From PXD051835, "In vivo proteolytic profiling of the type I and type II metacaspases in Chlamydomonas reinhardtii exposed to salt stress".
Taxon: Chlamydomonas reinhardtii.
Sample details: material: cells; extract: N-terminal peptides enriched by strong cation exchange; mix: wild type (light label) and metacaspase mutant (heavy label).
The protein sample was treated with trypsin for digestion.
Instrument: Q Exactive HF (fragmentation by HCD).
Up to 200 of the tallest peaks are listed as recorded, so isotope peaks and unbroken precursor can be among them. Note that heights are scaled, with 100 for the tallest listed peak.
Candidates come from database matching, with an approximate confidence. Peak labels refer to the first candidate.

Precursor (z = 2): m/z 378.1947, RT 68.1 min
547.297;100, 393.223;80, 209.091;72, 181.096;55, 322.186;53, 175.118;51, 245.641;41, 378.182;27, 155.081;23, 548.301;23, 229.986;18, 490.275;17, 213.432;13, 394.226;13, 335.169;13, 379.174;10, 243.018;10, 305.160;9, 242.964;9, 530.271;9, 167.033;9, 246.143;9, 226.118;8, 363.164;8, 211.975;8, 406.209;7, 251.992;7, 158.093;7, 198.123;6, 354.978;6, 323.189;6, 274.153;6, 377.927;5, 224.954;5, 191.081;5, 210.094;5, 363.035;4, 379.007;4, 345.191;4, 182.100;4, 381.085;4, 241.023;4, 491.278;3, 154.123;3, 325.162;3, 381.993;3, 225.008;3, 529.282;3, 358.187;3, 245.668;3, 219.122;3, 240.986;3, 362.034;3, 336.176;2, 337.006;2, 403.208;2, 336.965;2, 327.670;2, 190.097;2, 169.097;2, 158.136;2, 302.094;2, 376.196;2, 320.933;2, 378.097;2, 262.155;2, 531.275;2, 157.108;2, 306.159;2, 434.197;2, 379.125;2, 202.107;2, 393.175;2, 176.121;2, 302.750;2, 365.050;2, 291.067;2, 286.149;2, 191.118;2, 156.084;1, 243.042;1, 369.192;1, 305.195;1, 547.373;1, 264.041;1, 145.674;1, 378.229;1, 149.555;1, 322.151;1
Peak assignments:
y1 +R	175.118
y2 +F	322.186
y3 +A	393.223
y4 +P	490.275
y4^2	245.641
y5 +G	547.297
y5^2	274.153
b2 +(pyro)-QP	209.091
b4 +GP	363.164
b5 +A	434.197
y1-H2O	157.108
y1-NH3	158.093
y2-NH3	305.160
y3-NH3	376.196
y5-NH3	530.271
b2-H2O	191.081
a2	181.096
a4	335.169
a5	406.209
precursor-H2O^2	369.192
internal PG	155.081
internal PA	169.097
internal GPA	226.118
internal PG M+1	156.084
y1 M+1	176.121
a2 M+1	182.100
b2 M+1	210.094
y4^2 M+1	246.143
y2 M+1	323.189
a4 M+1	336.176
y3 M+1	394.226
y4 M+1	491.278
y5-NH3 M+1	531.275
y5 M+1	548.301
Best hit: (pyro)-QPGPAFR (secure, 98%)
Chemical formula: C35H50N10O9
Monoisotopic mass: 754.3762 Da
Precursor mass error: -1.8 ppm
Matched intensity: 74%
Protein: Ubiquinol oxidase (AOX1, O65000)
Taxon: Chlamydomonas reinhardtii
Observed mass: 754.375 Da